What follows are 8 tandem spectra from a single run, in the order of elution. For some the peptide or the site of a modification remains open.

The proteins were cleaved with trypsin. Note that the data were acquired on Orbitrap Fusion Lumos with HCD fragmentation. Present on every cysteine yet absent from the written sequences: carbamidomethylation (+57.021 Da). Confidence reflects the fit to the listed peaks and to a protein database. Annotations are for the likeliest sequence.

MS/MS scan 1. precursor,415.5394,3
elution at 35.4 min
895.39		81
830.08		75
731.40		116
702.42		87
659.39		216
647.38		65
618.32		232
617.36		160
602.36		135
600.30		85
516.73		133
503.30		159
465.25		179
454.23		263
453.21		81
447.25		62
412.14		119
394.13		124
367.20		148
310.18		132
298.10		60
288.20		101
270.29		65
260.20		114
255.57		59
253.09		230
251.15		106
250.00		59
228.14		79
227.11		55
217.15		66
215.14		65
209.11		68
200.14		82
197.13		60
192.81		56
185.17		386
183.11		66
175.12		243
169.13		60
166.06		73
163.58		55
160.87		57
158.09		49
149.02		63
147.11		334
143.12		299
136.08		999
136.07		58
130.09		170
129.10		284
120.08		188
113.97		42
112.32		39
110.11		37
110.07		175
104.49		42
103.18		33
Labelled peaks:
  147.11 y1 +K
  310.18 y2 +Y
  367.20 y3 +G
  454.23 y4 +S
  895.39 y7 +N(deam)YY
  516.73 y8^2 +H
  465.25 b4
  129.10 y1-18
  130.09 y1-17
  185.17 a2
  110.07 imm. H
  136.08 imm. Y
Suggested sequence: VIHN(deam)YYSGYK
Assignment confidence: 0.65
Next best: VLHN(deam)YYSGYK 0.30

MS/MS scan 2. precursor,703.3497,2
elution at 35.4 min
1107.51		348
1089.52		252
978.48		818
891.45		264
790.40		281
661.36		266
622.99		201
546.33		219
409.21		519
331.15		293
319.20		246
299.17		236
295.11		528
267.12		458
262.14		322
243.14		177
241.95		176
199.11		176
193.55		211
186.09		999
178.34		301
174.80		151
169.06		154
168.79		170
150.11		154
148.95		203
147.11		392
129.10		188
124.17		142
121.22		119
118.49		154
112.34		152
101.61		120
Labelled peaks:
  147.11 y1 +K
  319.20 y3 +TA
  546.33 y5 +NI
  661.36 y6 +N(deam)
  790.40 y7 +E
  891.45 y8 +T
  978.48 y9 +S
  186.09 b2 +AN
  299.17 b3 +I
  129.10 y1-18
  1089.52 y10-18
  169.06 b2-17
  243.14 internal IE
Suggested sequence: ANIESTEN(deam)NITAK
Assignment confidence: 0.95
Next best: ANIESTENN(deam)ITAK 0.05
Chemical formula: C57H96N16O25 | Precursor mass error: +8.2 ppm | Cleavages seen: 9 of 12 | Order taken from the database: A1-N2, N9-I10, T11-A12

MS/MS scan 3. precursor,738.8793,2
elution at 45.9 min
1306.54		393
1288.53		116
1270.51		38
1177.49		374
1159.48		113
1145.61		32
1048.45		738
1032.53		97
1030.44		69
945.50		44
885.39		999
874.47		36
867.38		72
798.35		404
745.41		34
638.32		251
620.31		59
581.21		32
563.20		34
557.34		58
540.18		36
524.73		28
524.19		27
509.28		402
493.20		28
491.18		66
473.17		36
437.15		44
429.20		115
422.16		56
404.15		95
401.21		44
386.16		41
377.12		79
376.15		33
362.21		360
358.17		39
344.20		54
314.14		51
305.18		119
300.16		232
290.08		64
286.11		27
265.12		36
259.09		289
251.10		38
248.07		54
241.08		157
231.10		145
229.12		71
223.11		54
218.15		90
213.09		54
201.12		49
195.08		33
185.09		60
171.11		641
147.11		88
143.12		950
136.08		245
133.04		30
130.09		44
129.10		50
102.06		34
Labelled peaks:
  147.11 y1 +K
  557.34 y5
  745.41 y7 +TS
  874.47 y8 +E
  945.50 y9 +A
  1032.53 y10 +S
  1145.61 y11 +L
  129.10 y1-18
  130.09 y1-17
  185.09 b2-18
  314.14 b3-18
  102.06 imm. E
Suggested sequence: TTELSAETSPVVN(deam)K
Assignment confidence: 0.60
Next best: another sequence or form 0.40

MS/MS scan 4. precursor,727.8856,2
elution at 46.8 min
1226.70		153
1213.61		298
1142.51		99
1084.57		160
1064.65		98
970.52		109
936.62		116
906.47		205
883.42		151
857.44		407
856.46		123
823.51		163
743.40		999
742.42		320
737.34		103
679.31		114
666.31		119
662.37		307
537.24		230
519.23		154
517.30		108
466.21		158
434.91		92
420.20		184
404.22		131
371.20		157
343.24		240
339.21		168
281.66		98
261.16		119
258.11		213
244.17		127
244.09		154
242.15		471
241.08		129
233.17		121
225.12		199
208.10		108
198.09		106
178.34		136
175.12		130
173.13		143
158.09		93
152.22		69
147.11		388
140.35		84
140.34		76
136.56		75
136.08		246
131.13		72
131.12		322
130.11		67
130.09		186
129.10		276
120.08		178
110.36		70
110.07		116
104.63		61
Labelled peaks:
  147.11 y1 +K
  404.22 y3 +QE
  517.30 y4 +I
  743.40 y6 +PQ(deam)
  857.44 y7 +N
  970.52 y8 +L
  1084.57 y9 +N
  1213.61 y10 +E
  242.15 b2 +LQ
  371.20 b3 +E
  129.10 y1-18
  130.09 y1-17
  225.12 b2-17
  130.11 y1-18 M+1
Suggested sequence: LQENLNPQ(deam)IQEK
Assignment confidence: 0.85
Next best: LQENLN(deam)PQIQEK 0.10
Chemical formula: C62H103N17O23 | Precursor mass error: +10.6 ppm | Cleavages seen: 8 of 11 | Order taken from the database: L1-Q2, P7-Q8, Q10-E11

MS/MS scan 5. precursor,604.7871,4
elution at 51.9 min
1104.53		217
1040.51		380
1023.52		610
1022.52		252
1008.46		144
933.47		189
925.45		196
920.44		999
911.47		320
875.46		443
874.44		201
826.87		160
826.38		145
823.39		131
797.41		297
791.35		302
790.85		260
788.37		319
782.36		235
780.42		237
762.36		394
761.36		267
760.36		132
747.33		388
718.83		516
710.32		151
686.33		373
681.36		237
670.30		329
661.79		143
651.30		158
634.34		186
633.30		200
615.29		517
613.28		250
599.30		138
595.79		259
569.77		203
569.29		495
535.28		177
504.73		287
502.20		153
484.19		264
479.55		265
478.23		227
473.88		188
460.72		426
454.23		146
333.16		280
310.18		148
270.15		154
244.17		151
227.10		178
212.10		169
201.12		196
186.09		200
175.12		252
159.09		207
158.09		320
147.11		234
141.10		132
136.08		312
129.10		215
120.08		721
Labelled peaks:
  175.12 y1 +R
  478.23 y4 +TSD
  615.29 y5 +H
  686.33 y6 +A
  823.39 y7 +H
  920.44 y8 +P
  460.72 y8^2
  569.77 y10^2 +SM
  613.28 y11^2 +S
  670.30 y12^2 +N
  718.83 y13^2 +P
  479.55 y13^3
  747.33 y14^2 +G
  790.85 y15^2 +S
  826.38 y16^2 +A
  651.30 b6
  158.09 y1-17
  661.79 y12-17^2
  710.32 y13-17^2
  782.36 y15-17^2
  633.30 b6-18
  120.08 imm. F
  791.35 y15^2 M+1
Suggested sequence: ESFSSIIASGPNSSMPHAHTSDR picked at isotope +1
Assignment confidence: 0.99
Next best: none
Chemical formula: C100H155N31O37S | Cleavages seen: 14 of 22 | Order taken from the database: E1-I6, S14-M15, T20-D22

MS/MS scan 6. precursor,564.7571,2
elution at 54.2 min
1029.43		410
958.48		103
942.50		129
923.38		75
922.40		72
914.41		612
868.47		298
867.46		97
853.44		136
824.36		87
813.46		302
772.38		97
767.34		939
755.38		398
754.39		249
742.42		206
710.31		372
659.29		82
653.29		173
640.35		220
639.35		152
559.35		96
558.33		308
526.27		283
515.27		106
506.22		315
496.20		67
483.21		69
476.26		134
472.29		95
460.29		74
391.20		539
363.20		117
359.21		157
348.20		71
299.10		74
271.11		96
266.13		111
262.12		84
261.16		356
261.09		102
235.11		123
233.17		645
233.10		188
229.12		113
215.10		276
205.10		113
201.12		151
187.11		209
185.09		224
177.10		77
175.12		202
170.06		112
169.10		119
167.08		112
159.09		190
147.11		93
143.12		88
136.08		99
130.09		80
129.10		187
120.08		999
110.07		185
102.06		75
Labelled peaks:
  175.12 y1 +R
  391.20 y3 +SE
  506.22 y4 +N(deam)
  653.29 y5 +F
  710.31 y6 +G
  767.34 y7 +G
  914.41 y8 +F
  1029.43 y9 +D
  215.10 b2 +VD
  187.11 a2
  262.12 internal FGG
  102.06 imm. E
  120.08 imm. F
Suggested sequence: VDFGGFN(deam)SER
Assignment confidence: 0.99
Next best: none
Chemical formula: C49H69N13O18 | Precursor mass error: +10.0 ppm | Cleavages seen: 8 of 9 | Order taken from the database: S8-E9

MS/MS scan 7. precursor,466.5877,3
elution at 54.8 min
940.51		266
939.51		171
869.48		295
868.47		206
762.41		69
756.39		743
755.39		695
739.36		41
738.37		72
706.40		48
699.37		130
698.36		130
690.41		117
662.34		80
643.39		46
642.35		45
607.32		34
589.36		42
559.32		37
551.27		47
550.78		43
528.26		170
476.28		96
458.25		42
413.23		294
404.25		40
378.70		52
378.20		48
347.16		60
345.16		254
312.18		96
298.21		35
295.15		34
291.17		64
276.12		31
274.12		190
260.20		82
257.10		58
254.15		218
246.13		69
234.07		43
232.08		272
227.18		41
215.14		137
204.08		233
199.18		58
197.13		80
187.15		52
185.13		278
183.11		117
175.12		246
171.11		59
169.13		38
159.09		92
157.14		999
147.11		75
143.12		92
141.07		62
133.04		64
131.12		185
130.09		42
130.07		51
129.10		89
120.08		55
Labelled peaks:
  175.12 y1 +R
  312.18 y2 +H
  413.23 y3 +T
  528.26 y4 +D
  698.36 y6 +GL
  755.39 y7 +G
  378.20 y7^2
  868.47 y8 +I
  939.51 y9 +A
  185.13 b2 +AI
  298.21 b3 +L
  458.25 b4 +C
  295.15 y2-17
  157.14 a2
  143.12 internal IG-28
  171.11 internal IG
  199.18 internal IL-28
  204.08 internal CA-28
  227.18 internal IL
  232.08 internal CA
  246.13 internal LC-28
  274.12 internal LC
  345.16 internal LCA
  133.04 imm. C(cam)
  378.70 y7^2 M+1
  699.37 y6 M+1
  756.39 y7 M+1
  869.48 y8 M+1
  940.51 y9 M+1
Suggested sequence: AILCAIGGLDTHR picked at isotope +1
Assignment confidence: 0.99
Next best: none
Chemical formula: C59H101N19O18S | Cleavages seen: 10 of 12 | Order taken from the database: A1-I2, G8-L9

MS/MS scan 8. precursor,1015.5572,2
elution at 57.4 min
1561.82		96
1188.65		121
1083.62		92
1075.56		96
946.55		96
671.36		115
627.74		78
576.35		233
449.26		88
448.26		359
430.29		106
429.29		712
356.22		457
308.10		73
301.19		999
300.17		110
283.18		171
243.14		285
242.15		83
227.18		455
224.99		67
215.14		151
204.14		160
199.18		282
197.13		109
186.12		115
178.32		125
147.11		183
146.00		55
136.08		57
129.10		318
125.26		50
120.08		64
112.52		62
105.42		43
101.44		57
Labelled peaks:
  147.11 y1 +K
  429.29 y4 +PGK
  576.35 y5 +F
  946.55 y9
  1075.56 y10 +E
  1188.65 y11 +L
  227.18 b2 +LL
  356.22 b3 +E
  129.10 y1-18
  199.18 a2
  186.12 internal GK
  215.14 internal LE-28
  242.15 internal QL
  243.14 internal LE
  283.18 internal PGK
  120.08 imm. F
Suggested sequence: LLEIEDQLEEAAVFPGKK picked at isotope +1
Assignment confidence: 0.90
Next best: none
Chemical formula: C92H149N21O30 | Cleavages seen: 8 of 17 | Order taken from the database: I4-Q7, E10-V13, P15-K17